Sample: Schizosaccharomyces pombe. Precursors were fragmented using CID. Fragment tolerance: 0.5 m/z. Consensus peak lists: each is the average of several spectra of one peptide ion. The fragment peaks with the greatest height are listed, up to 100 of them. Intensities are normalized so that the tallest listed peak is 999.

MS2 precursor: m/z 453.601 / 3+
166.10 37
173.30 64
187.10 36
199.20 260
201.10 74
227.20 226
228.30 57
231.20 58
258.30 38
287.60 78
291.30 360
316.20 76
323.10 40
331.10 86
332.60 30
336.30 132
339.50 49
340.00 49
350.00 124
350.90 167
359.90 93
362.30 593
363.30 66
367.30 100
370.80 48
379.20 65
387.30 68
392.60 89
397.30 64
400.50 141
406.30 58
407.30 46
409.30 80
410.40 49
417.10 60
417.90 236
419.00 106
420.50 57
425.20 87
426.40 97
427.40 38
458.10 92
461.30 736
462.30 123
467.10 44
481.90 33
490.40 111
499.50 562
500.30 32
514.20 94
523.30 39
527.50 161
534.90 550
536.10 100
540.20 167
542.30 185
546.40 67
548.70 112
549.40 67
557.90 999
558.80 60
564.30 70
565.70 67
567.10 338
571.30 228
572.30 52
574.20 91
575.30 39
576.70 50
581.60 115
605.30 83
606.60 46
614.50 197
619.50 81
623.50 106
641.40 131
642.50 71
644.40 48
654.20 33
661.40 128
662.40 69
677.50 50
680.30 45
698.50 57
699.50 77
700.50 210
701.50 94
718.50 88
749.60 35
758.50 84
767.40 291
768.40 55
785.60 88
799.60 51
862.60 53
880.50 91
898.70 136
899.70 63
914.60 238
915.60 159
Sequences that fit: {"LLSLDVGSLVAGSK": "99%"}
Mods: none | Formula: C60H107N15O20 | Protein: Heat shock protein 104 (hsp104, O94641) | Species: Schizosaccharomyces pombe | Order taken from the database: L4-D5, G12-K14
Assignments:
a2+: 199.20
b2+: 227.20
y3+: 291.30
b7++: 350.00
y8++: 359.90
y4+: 362.30
y4+ isotope: 363.30
y9++ or b4-H2O+: 409.30
y5+: 461.30
y5+ isotope: 462.30
b10-H2O++: 490.40
b10++: 499.50
y11++: 523.30
b11++: 534.90
b5+: 542.30
y12-H2O++: 557.90
y12++: 567.10
y13++: 623.50
b6+: 641.40
b6+ isotope: 642.50
y7+: 661.40
y7+ isotope: 662.40
b7+: 698.50
y8+: 718.50
b8+: 785.60
b9-H2O+: 880.50